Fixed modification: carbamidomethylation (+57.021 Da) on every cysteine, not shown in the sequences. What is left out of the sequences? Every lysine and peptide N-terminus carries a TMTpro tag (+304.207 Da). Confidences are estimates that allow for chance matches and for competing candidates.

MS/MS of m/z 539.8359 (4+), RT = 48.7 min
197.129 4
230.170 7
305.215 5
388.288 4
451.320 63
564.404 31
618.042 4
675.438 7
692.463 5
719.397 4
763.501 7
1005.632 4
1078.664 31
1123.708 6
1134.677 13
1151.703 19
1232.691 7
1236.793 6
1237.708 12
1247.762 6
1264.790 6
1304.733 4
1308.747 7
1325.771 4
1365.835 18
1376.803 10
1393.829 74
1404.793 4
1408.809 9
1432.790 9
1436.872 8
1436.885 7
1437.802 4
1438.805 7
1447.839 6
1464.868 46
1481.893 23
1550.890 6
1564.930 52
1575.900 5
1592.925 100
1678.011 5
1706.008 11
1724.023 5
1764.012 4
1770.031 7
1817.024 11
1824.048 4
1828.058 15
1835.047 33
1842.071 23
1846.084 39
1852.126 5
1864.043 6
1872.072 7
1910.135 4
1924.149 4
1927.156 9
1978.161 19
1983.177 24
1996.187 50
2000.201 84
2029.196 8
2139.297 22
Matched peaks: y1 +K = 451.320 | y2 +I = 564.404 | y3 +Q = 692.463 | y4 +A = 763.501 | y6 +IE = 1005.632 | y7 +E = 1134.677 | b4 = 1151.703 | b5 +I = 1264.790 | b6 +E = 1393.829 | b7 +A = 1464.868 | b8 +Q = 1592.925 | b9 +I = 1706.008 | y3-NH3 = 675.438 | y9-H2O = 1678.011 | b5-NH3 = 1247.762 | b6-NH3 = 1376.803 | b7-NH3 = 1447.839 | b8-NH3 = 1575.900 | a4 = 1123.708 | a5 = 1236.793 | a6 = 1365.835 | a7 = 1436.872 | a8 = 1564.930 | precursor 2+ = 1078.664 | intact tag = 305.215
Rank 1: RKEEIEAQIK
Certainty: confident
Chemical formula: C77[13C]21H169N19[15N]6O27
Theoretical neutral mass: 2155.3146 Da
From protein: 26S proteasome non-ATPase regulatory subunit 9 (Psmd9, Q9WTV5)
Location: 29-38
Organism: Rattus norvegicus
Neutral mass: 2155.314 Da

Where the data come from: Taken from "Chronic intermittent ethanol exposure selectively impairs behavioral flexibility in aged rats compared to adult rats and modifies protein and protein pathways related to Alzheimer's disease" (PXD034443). The sample analysed here came from Rattus norvegicus. Experimental condition: material: hippocampus; time: young adult (8 weeks old at start); tmt mix: ethanol gavage and water gavage rats; fraction: 5. Protein digestion was performed with trypsin. The measurements were made on Q Exactive HF.